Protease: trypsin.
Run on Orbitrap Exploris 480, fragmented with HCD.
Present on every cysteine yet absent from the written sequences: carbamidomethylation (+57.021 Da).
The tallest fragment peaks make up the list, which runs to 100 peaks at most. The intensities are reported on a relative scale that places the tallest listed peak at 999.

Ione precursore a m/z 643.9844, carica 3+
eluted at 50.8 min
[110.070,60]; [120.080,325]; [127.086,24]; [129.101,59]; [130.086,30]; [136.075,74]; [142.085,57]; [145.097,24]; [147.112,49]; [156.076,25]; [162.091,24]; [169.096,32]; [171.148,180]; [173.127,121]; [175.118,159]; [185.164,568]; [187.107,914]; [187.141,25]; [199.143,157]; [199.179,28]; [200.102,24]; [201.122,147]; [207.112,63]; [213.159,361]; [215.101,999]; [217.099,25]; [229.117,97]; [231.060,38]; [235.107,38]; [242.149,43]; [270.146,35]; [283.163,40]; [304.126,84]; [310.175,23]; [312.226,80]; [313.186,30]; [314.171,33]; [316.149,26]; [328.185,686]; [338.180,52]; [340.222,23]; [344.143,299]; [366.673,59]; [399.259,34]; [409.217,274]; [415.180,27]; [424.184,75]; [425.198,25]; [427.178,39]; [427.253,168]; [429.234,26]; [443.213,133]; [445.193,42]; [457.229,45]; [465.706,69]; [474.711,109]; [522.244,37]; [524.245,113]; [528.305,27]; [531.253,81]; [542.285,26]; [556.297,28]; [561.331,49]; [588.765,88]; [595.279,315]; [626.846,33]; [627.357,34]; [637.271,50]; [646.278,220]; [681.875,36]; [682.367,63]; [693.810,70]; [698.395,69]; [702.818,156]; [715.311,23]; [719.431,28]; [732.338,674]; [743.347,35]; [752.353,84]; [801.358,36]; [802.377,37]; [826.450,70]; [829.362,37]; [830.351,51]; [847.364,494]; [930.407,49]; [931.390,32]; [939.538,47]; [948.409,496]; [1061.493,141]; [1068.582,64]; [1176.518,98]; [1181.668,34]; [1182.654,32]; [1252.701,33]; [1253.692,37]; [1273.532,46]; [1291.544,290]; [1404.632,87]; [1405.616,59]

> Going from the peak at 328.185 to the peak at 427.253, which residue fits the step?
The residue mass of valine (V) is 99.068, which matches the gap of 99.068.

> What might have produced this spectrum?
DVLVVIDDLTN(deam)HADAYR
Probability correct: 99%
Other possibilities: -

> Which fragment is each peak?
imm H (110.070) | imm Y (136.075) | internal VV-CO (171.148) | y1 (175.118) | internal VL-CO (185.164) | a2 (187.107) | internal VV (199.143) | internal ID-CO (201.122) | internal AY-CO (207.112) | internal VL (213.159) | b2 (215.101) | internal ID (229.117) | internal DD (231.060) | internal AY (235.107) | b3-H2O (310.175) | internal VLV (312.226) | b3 (328.185) | y2 (338.180) | internal IDD (344.143) | y6 2+ (366.673) | a4 (399.259) | y3 (409.217) | y7-H2O 2+ (415.180) | y7 2+ (424.184) | b4 (427.253) | internal VIDD (443.213) | internal DDLT (445.193) | internal IDDL (457.229) | y8-H2O 2+ (465.706) | y8 2+ (474.711) | y9-H2O 2+ (522.244) | y4 (524.245) | y9 2+ (531.253) | y10 2+ (588.765) | y5 (595.279) | y11-H2O 2+ (637.271) | y11 2+ (646.278) | y12-H2O 2+ (693.810) | y12 2+ (702.818) | y6-NH3 (715.311) | y6 (732.338) | y13-H2O 2+ (743.347) | y13 2+ (752.353) | y7 (847.364) | y8-H2O (930.407) | y8-NH3 (931.390) | y8 (948.409) | y9 (1061.493) | y10 (1176.518) | y11-H2O (1273.532) | y11 (1291.544) | y12 (1404.632)

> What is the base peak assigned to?
For m/z 215.101, the assignment is b2: the first 2 residues (DV), charge 1+.

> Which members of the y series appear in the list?
y1, y2, y3, y4, y5, y6, y7, y8, y9, y10, y11, y12 and y13.

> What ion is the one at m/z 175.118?
m/z 175.118 is assigned as y1, that is, the last residue (R), charge 1+.

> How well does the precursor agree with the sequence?
The mass error is -8.6 ppm, as the calculated m/z is 643.9899.